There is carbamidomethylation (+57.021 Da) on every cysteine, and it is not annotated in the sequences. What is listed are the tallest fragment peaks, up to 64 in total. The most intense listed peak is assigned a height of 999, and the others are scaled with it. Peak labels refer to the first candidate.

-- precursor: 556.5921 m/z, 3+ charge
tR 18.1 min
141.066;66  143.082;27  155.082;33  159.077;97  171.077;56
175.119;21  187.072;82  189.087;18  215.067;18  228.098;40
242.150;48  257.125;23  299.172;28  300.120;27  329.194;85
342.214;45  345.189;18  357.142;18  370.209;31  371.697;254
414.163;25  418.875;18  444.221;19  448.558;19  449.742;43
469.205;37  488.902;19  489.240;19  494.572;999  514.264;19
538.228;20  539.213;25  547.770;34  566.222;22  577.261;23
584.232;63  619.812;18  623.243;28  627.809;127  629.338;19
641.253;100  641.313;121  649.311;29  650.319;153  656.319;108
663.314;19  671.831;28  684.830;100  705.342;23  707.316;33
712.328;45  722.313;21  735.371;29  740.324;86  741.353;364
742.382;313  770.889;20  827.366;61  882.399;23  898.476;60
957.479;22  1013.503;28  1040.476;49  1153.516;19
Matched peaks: 143.082 is internal P[+15.9949]G-CO | 155.082 is internal GP | 159.077 is a2 | 171.077 is internal P[+15.9949]G | 175.119 is y1 | 187.072 is b2 | 228.098 is internal P[+15.9949]GG | 299.172 is internal P[+15.9949]GK | 300.120 is b3 | 329.194 is y3 | 357.142 is b4 | 371.697 is y7++ | 414.163 is b5 | 444.221 is y4 | 449.742 is y9++ | 469.205 is internal P[+15.9949]GGP[+15.9949]GA | 494.572 is y16+++ | 566.222 is b7-H2O | 584.232 is b7 | 627.809 is y13++ | 629.338 is y6 | 656.319 is y14++ | 684.830 is y15++ | 741.353 is y16++ | 742.382 is y7 | 898.476 is y9 | 1013.503 is y10
Top candidate: GEP[+15.9949]GGP[+15.9949]GADGVP[+15.9949]GKDGPR (confidence 0.75)
Observed mass: 1666.754 Da

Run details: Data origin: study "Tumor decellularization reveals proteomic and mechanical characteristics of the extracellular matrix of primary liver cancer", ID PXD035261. Organism(s): Homo sapiens. Proteins were cut into peptides with trypsin. Spectra were recorded on Orbitrap Fusion Lumos using HCD fragmentation.